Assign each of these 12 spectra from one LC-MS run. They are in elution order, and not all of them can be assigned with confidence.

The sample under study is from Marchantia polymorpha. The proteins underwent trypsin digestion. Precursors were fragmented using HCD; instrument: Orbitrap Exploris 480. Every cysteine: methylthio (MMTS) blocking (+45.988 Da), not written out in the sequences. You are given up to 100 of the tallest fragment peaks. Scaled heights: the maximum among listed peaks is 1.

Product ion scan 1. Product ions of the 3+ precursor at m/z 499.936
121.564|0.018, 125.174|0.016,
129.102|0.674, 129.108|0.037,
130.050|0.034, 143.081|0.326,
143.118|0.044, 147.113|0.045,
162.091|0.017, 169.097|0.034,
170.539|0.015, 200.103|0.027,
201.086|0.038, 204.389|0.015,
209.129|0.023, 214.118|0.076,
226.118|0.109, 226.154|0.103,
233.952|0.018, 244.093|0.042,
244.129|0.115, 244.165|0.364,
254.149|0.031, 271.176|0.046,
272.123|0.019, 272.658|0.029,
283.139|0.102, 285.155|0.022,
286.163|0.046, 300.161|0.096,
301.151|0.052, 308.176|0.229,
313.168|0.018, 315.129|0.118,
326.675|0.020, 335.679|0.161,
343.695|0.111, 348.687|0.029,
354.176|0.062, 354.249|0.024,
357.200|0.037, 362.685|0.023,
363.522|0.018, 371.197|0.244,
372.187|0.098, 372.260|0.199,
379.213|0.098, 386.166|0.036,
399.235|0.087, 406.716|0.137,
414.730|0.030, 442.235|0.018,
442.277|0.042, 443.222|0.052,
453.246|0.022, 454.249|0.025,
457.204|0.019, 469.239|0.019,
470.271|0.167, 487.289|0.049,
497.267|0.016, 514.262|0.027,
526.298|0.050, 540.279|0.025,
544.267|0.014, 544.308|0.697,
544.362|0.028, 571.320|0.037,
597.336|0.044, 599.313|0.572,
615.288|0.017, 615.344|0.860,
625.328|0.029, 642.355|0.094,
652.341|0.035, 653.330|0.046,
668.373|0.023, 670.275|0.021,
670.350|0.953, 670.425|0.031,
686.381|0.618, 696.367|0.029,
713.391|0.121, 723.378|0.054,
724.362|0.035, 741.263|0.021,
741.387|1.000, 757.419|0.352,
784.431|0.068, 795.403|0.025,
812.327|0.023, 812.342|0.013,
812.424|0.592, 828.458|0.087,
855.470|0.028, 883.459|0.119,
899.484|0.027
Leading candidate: K[+14.0157]QQAEAAAAAGDKPK [good, 90%]
Observed mass: 1496.786 Da
Fragment matches: 741.39 b7, 670.35 b6, 615.34 y6, 544.31 y5, 129.10 y1-H2O, 686.38 y7, 812.42 b8, 599.31 b5, 244.17 y2, 757.42 y8, 143.08 internal AA, 371.20 b7(2+), 308.18 y6(2+), 372.26 y3, 470.27 b4, 335.68 b6(2+), 406.72 b8(2+), 713.39 a7, 883.46 b9, 315.13 internal AAGD, 244.13 internal DK, 343.70 y7(2+), 226.15 y2-H2O, 379.21 y8(2+), 372.19 internal AGDK, 300.16 b5(2+), 642.36 a6, 399.24 b3, 828.46 y9, 214.12 internal AAA, 784.43 a8, 723.38 b7-H2O, 301.15 internal GDK, 526.30 y5-H2O, 487.29 y4, 271.18 b2, 653.33 b6-NH3, 147.11 y1, 597.34 y6-H2O, 244.09 internal AGD, 442.28 a4, 201.09 internal AE, 571.32 a5, 652.34 b6-H2O, 724.36 b7-NH3, 254.15 b2-NH3, 414.73 y9(2+), 272.66 y5(2+), 855.47 a9, 899.48 y10, 200.10 internal QA, 795.40 b8-NH3, 354.25 y3-H2O, 668.37 y7-H2O, 362.69 b7-NH3(2+), 285.16 internal AAAA, 453.25 b4-NH3, 326.68 b6-H2O(2+), 469.24 b10-NH3(2+), 457.20 internal QQAE, 272.12 internal AEA, 442.24 b9(2+)

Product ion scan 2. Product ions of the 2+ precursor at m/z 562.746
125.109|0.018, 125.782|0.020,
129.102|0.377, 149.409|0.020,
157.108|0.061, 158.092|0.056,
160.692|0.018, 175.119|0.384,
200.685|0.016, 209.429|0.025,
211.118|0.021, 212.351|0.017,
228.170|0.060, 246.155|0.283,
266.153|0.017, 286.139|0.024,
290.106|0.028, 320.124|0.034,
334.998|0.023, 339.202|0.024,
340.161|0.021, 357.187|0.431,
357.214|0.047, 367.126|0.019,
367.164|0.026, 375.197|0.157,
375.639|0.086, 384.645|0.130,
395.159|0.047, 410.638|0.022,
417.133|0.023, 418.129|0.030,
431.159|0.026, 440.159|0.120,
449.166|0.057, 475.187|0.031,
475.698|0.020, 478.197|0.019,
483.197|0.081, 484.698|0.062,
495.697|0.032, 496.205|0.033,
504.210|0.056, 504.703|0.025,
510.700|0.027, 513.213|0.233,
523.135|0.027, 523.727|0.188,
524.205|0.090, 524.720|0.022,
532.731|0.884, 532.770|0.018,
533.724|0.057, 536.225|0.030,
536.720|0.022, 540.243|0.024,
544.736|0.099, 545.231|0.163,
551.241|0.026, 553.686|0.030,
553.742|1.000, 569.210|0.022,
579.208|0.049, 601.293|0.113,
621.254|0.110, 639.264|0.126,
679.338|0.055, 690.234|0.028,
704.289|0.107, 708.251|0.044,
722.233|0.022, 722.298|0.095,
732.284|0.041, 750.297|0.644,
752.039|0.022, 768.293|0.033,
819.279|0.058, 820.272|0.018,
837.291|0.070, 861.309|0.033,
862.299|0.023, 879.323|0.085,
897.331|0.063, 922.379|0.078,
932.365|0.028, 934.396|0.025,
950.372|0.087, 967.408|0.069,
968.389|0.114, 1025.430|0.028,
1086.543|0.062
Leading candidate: VKEEPEEAR with a calcium ion in place of two protons (+37.947 Da) (unlocalised) [good, 90%]
Observed mass: 1123.477 Da
Fragment matches: 553.74 precursor-H2O(2+), 750.30 b6, 357.19 y3-H2O, 175.12 y1, 246.16 y2, 513.21 y8(2+), 375.20 y3, 384.65 y6(2+), 440.16 y7-H2O(2+), 601.29 y5, 621.25 b5, 722.30 a6, 524.21 b4, 950.37 b8, 375.64 y6-H2O(2+), 922.38 a8, 897.33 y7, 157.11 y1-H2O, 228.17 b2, 449.17 y7(2+), 158.09 y1-NH3, 504.21 y8-H2O(2+), 357.21 b3, 732.28 b6-H2O, 496.21 a4, 1025.43 y8, 932.37 b8-H2O, 523.14 internal EE[+37.9469]PE, 504.70 y8-NH3(2+), 339.20 b3-H2O, 475.70 b8(2+)

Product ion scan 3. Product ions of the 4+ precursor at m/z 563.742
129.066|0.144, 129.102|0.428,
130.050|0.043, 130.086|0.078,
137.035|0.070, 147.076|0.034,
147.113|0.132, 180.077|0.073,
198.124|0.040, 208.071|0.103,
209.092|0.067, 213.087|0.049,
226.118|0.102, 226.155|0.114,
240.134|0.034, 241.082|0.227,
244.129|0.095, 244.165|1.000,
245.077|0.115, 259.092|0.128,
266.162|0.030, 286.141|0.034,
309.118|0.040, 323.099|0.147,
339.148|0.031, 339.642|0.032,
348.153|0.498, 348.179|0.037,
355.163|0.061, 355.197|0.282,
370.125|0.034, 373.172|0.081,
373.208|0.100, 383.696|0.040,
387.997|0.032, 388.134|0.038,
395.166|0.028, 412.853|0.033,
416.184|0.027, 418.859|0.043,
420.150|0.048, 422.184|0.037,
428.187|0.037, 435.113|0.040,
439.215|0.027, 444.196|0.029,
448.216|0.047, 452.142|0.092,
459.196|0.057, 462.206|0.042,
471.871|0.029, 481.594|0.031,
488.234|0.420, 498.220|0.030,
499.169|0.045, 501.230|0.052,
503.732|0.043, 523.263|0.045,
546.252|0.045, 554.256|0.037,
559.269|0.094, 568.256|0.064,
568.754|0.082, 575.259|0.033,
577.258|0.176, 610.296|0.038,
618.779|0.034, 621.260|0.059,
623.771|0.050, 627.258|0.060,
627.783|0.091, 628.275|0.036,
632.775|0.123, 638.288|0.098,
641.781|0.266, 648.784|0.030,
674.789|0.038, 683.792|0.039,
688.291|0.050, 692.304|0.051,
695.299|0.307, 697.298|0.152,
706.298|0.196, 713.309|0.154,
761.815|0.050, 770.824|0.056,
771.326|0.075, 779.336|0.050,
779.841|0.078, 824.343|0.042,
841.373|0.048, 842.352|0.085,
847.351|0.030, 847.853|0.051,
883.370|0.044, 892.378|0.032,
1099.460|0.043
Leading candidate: unidentified
Observed mass: 2250.939 Da

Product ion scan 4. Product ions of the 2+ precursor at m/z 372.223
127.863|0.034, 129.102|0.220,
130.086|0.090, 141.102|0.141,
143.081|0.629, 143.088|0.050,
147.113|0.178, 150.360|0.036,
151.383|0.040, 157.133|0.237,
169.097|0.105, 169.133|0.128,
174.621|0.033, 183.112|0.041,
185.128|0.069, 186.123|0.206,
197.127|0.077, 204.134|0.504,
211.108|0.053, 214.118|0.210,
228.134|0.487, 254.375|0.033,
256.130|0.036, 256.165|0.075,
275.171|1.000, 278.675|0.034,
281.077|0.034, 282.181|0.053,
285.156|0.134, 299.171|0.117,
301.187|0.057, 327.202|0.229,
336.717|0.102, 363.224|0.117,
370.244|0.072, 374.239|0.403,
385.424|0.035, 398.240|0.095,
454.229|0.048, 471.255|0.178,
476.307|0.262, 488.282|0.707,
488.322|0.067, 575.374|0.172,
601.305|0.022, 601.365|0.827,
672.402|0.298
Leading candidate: AALNVAGK [firm, 99%]
Observed mass: 742.431 Da; Termini: one end was not made by the enzyme
Fragment matches: 275.17 y3, 601.37 y6, 488.28 y5, 143.08 b2, 204.13 y2, 228.13 internal LN, 374.24 y4, 672.40 y7, 157.13 internal AL-CO, 327.20 internal LNV, 129.10 y1-H2O, 214.12 internal NV, 186.12 y2-H2O, 471.26 y5-NH3, 147.11 y1, 285.16 internal NVA, 299.17 internal ALN, 398.24 internal ALNV, 130.09 y1-NH3, 256.17 b3, 185.13 internal AL, 301.19 y6(2+)

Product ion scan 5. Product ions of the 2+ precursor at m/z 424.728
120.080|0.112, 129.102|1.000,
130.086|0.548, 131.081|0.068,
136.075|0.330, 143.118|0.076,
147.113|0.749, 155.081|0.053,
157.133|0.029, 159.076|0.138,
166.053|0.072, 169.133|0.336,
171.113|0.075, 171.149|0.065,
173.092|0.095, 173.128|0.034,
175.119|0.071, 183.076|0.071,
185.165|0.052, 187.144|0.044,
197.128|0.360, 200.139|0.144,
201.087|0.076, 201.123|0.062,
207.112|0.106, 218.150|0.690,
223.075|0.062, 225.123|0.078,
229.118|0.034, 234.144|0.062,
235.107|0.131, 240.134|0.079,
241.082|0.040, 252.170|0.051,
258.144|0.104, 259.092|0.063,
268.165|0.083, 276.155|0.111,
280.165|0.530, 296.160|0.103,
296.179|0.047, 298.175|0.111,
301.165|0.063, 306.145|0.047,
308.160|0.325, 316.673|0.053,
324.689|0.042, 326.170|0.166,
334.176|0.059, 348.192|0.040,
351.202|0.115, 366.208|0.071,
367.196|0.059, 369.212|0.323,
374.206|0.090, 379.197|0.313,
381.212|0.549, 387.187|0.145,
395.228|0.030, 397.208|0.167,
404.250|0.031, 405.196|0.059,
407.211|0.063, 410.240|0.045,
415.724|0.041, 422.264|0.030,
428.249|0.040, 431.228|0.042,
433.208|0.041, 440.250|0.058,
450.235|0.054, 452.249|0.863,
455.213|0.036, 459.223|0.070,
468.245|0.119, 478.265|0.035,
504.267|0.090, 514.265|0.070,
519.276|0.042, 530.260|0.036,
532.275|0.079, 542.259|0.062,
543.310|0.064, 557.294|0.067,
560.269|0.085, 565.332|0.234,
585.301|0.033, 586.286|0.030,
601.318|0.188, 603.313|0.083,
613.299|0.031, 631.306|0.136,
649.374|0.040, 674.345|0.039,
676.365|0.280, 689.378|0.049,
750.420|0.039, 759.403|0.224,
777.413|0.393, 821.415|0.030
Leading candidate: AET[-18.0106]LAYAK [fair, 80%]; alternatively AE[-18.0106]TLAYAK [speculative, 5%]
Observed mass: 847.441 Da
Fragment matches under the best match: 129.10 y1-H2O, 452.25 y4, 147.11 y1, 218.15 y2, 381.21 y3, 130.09 y1-NH3, 777.41 y7, 197.13 internal T[-18.0106]L, 169.13 internal T[-18.0106]L-CO, 136.08 immonium Y, 308.16 internal ET[-18.0106]L-H2O, 369.21 a4, 379.20 b4-H2O, 565.33 y5, 759.40 y7-H2O, 397.21 b4, 326.17 internal ET[-18.0106]L, 200.14 y2-H2O, 631.31 b6, 235.11 internal AY, 468.25 b5, 207.11 internal AY-CO, 173.09 a2, 603.31 a6, 268.17 internal T[-18.0106]LA, 201.09 b2, 183.08 b2-H2O, 201.12 y2-NH3, 440.25 a5, 450.24 b5-H2O, 306.15 internal AYA, 324.69 y6(2+), 431.23 internal T[-18.0106]LAY, 415.72 precursor-H2O(2+), 348.19 internal LAY, 613.30 b6-H2O

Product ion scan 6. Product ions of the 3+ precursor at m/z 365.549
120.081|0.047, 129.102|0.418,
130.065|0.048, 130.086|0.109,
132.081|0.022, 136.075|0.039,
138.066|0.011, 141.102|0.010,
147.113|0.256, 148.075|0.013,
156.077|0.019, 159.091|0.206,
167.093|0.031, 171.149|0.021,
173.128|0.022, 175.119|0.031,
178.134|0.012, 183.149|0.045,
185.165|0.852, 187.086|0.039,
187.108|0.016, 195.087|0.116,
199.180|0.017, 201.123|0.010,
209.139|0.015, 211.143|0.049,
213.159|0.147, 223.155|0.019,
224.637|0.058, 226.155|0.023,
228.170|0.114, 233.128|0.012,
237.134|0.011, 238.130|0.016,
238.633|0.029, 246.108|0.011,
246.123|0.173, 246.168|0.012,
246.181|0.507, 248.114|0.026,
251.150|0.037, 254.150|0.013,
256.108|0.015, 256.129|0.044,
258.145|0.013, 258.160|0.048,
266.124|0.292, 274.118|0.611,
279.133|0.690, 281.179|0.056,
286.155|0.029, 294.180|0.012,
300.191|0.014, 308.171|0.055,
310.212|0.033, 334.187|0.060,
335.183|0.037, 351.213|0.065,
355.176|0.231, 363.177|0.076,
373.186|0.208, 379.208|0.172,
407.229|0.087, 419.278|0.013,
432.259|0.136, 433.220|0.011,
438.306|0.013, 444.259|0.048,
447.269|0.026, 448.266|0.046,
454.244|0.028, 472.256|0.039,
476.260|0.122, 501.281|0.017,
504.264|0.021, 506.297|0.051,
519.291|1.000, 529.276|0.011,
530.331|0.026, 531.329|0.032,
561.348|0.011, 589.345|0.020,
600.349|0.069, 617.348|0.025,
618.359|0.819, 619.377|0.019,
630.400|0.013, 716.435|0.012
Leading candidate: AGHLPLVKPY [firm, 99%]
Observed mass: 1093.625 Da; Termini: one end was not made by the enzyme
Fragment matches: 279.13 y2, 266.12 b3, 379.21 b4, 476.26 b5, 407.23 y3, 351.21 a4, 506.30 y4, 448.27 a5, 136.08 immonium Y, 238.63 b5(2+), 248.11 b3-H2O, 589.35 b6, 619.38 y5, 238.13 a3, 716.44 y6, 561.35 a6

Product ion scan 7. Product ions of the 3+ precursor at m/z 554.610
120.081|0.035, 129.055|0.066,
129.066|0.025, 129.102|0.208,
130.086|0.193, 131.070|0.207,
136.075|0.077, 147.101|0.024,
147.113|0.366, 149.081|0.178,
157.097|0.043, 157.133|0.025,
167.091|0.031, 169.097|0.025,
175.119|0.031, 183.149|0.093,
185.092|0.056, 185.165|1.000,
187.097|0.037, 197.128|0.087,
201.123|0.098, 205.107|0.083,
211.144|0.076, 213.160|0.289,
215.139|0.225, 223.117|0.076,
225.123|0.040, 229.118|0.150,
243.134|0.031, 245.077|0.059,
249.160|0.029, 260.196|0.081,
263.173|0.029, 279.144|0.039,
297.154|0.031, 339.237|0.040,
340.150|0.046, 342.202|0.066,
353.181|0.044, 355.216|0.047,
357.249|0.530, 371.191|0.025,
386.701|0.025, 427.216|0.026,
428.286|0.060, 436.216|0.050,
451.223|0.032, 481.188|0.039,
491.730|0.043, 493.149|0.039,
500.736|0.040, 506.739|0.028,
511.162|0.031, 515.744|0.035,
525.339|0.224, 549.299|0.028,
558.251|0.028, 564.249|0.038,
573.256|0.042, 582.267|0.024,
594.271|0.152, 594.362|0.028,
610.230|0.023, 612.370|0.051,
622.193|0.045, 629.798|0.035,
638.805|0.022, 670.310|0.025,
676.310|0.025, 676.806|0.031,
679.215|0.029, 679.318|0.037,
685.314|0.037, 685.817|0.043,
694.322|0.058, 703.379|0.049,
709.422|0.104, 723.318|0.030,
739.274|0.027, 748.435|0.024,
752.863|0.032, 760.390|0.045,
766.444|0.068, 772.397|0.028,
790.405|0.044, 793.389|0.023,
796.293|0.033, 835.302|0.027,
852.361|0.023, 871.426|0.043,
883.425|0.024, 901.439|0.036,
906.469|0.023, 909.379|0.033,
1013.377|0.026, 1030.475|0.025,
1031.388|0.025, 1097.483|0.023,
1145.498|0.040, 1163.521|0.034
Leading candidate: IVEIDEETPSPAPLK plus an aluminium ion in place of three protons (+23.958 Da), site not determined [good, 90%]
Observed mass: 1660.808 Da
Fragment matches: 185.17 a2, 357.25 y3, 147.11 y1, 213.16 b2, 215.14 internal EI-CO, 525.34 y5, 129.10 y1-H2O, 130.09 y1-NH3, 594.27 b5, 229.12 internal VE, 709.42 y7, 201.12 internal VE-CO, 183.15 internal PL-CO, 260.20 y2, 211.14 internal PL, 342.20 b3, 428.29 y4, 185.09 internal PS, 612.37 y6, 355.22 y7(2+), 353.18 internal PSPA, 157.10 internal PS-CO, 339.24 y3-H2O, 225.12 internal EI-H2O, 481.19 internal VEID[+23.9581], 511.16 internal EID[+23.9581]E, 243.13 internal EI, 723.32 b6, 263.17 y5(2+), 594.36 y6-H2O, 169.10 internal PA, 852.36 b7

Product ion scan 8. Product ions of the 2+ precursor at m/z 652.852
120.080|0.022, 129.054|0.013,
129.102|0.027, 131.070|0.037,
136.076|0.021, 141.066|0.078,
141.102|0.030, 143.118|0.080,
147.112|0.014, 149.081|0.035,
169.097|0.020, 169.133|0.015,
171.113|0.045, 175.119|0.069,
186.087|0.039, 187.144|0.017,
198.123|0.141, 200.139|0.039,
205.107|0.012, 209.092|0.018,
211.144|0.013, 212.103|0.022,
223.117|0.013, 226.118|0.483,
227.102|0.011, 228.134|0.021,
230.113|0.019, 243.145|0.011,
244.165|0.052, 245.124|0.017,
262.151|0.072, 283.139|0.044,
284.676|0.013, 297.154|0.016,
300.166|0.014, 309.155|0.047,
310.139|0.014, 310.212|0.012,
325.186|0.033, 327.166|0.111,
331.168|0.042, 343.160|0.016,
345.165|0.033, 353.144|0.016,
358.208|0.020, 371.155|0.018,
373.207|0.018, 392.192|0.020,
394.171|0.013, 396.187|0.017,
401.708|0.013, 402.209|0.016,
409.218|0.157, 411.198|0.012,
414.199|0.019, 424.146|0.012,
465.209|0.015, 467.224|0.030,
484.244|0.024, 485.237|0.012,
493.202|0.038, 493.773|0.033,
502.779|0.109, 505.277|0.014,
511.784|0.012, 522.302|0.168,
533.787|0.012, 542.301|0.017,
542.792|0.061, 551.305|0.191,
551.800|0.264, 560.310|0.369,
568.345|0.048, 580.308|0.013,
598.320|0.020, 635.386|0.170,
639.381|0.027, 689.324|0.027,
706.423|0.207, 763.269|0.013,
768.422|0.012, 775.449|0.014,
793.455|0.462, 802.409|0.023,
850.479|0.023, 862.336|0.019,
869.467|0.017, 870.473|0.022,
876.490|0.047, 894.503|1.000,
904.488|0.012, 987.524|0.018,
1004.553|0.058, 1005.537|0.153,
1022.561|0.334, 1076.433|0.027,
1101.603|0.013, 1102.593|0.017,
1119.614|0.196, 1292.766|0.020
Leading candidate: GGAPQTSALLFSR [firm, 99%]
Observed mass: 1303.689 Da; Termini: one end was not made by the enzyme
Fragment matches: 894.50 y8, 226.12 internal PQ, 793.46 y7, 560.31 y10(2+), 1022.56 y9, 551.80 y10-NH3(2+), 706.42 y6, 1119.61 y10, 551.31 y10-H2O(2+), 635.39 y5, 522.30 y4, 409.22 y3, 1005.54 y9-NH3, 198.12 internal PQ-CO, 327.17 internal PQT, 502.78 y9-H2O(2+), 262.15 y2, 175.12 y1, 1004.55 y9-H2O, 309.16 internal PQT-H2O, 876.49 y8-H2O, 283.14 b4, 186.09 b3, 141.10 internal AP-CO, 120.08 immonium F, 212.10 internal QT-H2O, 598.32 internal PQTSAL, 169.10 internal AP, 392.19 y3-NH3, 414.20 internal PQTS, 230.11 internal QT, 373.21 internal TSAL, 1102.59 y10-NH3, 245.12 y2-NH3, 297.15 internal APQ, 775.45 y7-H2O, 505.28 y4-NH3, 394.17 b5-NH3, 1101.60 y10-H2O, 511.78 y9(2+), 411.20 b5, 485.24 internal PQTSA

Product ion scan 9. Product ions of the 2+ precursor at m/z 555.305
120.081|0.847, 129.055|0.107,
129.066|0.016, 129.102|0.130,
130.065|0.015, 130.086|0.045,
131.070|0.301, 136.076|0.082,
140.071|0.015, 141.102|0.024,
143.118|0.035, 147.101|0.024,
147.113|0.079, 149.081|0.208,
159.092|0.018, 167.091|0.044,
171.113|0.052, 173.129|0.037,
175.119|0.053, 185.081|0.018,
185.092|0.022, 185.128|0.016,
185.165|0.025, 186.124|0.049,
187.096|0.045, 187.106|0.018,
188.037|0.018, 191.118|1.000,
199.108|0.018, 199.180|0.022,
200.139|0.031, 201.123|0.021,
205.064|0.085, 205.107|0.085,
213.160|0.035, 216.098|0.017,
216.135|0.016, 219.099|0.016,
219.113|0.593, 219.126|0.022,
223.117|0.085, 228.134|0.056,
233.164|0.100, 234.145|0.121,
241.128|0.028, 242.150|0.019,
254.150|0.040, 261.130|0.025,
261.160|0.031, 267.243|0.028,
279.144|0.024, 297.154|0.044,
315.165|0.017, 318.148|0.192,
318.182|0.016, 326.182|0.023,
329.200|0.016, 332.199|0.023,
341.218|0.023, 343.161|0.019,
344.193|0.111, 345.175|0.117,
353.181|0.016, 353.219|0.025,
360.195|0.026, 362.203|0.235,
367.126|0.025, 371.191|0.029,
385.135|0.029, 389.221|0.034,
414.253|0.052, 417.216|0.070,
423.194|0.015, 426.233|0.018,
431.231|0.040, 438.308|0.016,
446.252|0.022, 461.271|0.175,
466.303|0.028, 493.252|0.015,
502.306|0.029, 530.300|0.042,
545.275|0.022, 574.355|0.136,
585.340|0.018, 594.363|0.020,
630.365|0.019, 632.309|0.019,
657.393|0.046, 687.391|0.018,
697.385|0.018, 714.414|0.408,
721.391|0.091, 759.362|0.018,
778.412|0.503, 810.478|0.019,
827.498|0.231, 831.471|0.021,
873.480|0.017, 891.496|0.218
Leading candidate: AFLGM[+15.9949]LVQSK [firm, 99%]
Observed mass: 1108.595 Da; Termini: one end was not made by the enzyme
Fragment matches: 191.12 a2, 120.08 immonium F, 219.11 b2, 778.41 y7, 714.41 y7-CH4SO, 362.20 y3, 827.50 y8-CH4SO, 891.50 y8, 318.15 internal LGM[+15.9949], 461.27 y4, 574.36 y5, 129.10 y1-H2O, 234.15 y2, 345.18 y3-NH3, 344.19 y3-H2O, 233.16 internal FL-CO, 721.39 y6, 205.06 internal GM[+15.9949], 147.11 y1, 417.22 internal GM[+15.9949]LV, 228.13 internal VQ, 414.25 y8-CH4SO(2+), 171.11 internal LG, 657.39 y6-CH4SO, 130.09 y1-NH3, 297.15 internal VQS-H2O, 431.23 internal LGM[+15.9949]L, 143.12 internal LG-CO, 213.16 internal LV, 389.22 b4, 200.14 internal VQ-CO, 261.16 internal FL, 360.20 internal M[+15.9949]LV, 185.17 internal LV-CO, 332.20 b3, 341.22 internal LVQ, 446.25 y8(2+), 585.34 b6-CH4SO, 873.48 y8-H2O, 216.10 internal QS, 315.17 internal VQS, 216.14 y2-H2O, 318.18 internal FLG

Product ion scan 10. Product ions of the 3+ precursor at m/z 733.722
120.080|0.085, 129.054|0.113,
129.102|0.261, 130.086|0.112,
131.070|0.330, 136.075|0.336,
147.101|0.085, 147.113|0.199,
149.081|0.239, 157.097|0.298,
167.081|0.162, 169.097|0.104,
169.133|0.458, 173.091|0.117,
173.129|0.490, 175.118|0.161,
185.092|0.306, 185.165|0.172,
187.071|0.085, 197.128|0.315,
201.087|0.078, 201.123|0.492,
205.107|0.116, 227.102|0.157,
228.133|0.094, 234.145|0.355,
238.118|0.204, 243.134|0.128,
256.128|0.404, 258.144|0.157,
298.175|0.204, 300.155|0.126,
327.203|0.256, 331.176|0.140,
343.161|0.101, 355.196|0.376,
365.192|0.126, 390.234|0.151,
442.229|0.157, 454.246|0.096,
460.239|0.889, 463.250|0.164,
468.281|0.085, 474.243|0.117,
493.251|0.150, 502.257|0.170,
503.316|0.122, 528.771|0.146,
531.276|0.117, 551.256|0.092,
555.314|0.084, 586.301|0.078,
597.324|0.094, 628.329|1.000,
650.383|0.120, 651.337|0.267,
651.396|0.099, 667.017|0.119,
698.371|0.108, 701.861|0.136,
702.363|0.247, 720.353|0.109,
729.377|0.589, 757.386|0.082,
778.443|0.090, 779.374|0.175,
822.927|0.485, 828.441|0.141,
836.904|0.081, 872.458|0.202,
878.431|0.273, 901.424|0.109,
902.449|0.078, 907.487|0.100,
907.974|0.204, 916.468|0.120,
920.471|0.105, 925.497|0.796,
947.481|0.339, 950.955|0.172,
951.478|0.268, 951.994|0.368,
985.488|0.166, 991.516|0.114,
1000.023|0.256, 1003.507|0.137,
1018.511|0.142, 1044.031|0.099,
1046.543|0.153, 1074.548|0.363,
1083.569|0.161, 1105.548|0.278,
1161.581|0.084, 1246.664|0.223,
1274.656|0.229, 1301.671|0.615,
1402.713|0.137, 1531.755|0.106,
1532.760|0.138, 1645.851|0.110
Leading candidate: no confident match
Observed mass: 2198.144 Da

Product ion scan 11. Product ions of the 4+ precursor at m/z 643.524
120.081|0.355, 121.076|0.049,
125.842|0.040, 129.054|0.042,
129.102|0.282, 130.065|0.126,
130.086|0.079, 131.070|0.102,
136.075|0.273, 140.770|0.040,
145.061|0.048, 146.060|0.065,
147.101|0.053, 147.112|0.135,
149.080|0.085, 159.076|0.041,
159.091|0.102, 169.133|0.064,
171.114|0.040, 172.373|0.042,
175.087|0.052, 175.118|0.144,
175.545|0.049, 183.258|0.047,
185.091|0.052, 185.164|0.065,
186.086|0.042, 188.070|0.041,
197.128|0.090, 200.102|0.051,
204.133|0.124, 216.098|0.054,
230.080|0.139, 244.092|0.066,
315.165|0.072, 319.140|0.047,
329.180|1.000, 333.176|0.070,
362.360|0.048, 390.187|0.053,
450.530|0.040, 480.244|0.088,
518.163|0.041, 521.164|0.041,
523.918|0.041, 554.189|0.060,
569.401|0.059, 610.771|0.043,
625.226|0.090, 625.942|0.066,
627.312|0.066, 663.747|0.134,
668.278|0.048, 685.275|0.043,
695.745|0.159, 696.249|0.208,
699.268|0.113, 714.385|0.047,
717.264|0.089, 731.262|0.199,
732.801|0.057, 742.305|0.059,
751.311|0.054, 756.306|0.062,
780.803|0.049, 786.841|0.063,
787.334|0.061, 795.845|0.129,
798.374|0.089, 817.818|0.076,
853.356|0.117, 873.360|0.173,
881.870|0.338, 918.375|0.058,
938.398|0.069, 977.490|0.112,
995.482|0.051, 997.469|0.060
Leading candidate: YM[+15.9949]NEAALGDANADAIAQGNFFEGK with a calcium ion in place of two protons (+37.947 Da); the site is not settled [good, 90%]
Observed mass: 2570.067 Da
Fragment matches: 120.08 immonium F, 881.87 y17(2+), 129.10 y1-H2O, 136.08 immonium Y, 873.36 y17-NH3(2+), 147.11 y1, 795.85 y15(2+), 204.13 y2, 853.36 y16(2+), 625.23 b5, 798.37 y7, 480.24 y4, 130.09 y1-NH3, 315.17 y3-H2O, 333.18 y3, 244.09 internal GDA, 627.31 y5, 786.84 y15-H2O(2+), 787.33 y15-NH3(2+), 554.19 b4, 997.47 y9, 319.14 internal GNF

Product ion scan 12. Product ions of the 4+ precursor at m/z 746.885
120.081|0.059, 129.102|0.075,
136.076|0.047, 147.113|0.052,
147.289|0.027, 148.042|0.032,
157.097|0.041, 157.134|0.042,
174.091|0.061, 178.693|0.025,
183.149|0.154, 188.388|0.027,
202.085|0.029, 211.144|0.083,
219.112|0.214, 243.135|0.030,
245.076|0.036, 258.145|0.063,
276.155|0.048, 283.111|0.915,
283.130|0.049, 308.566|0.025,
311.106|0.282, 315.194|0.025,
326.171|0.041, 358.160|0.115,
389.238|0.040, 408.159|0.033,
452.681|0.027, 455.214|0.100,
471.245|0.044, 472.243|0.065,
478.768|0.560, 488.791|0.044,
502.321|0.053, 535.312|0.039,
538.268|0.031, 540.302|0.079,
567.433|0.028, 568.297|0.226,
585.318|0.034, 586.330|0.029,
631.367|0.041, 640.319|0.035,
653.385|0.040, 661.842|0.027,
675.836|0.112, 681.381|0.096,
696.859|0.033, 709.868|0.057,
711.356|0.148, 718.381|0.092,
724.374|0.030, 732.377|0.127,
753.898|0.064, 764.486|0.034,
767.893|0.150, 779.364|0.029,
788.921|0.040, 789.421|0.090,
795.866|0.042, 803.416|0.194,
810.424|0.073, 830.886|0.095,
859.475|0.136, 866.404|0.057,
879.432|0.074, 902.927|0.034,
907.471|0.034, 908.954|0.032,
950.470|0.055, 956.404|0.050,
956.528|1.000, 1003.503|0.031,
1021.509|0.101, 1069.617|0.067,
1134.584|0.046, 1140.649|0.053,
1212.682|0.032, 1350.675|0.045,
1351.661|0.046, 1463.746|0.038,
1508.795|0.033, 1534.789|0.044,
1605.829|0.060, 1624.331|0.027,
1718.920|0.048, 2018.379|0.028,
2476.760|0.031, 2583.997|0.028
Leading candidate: M[+15.9949]YPSSSLLGQHKDEAIAALPIDELIEK [good, 90%]
Observed mass: 2983.511 Da; Termini: one end was not made by the enzyme
Fragment matches: 956.53 y8, 283.11 a2, 478.77 y8(2+), 311.11 b2, 568.30 internal PIDEL, 183.15 internal LP-CO, 859.48 y7, 358.16 internal IDE, 455.21 internal PIDE, 681.38 internal PIDELI, 830.89 b15(2+), 211.14 internal LP, 129.10 y1-H2O, 1069.62 y9, 472.24 internal PSSSL, 258.15 y2-H2O, 1140.65 y10, 502.32 y4, 147.11 y1, 276.16 y2, 136.08 immonium Y, 471.25 internal IDEL, 631.37 y5, 326.17 internal PID, 389.24 y3, 535.31 y9(2+), 245.08 internal DE, 408.16 b3, 243.14 internal EL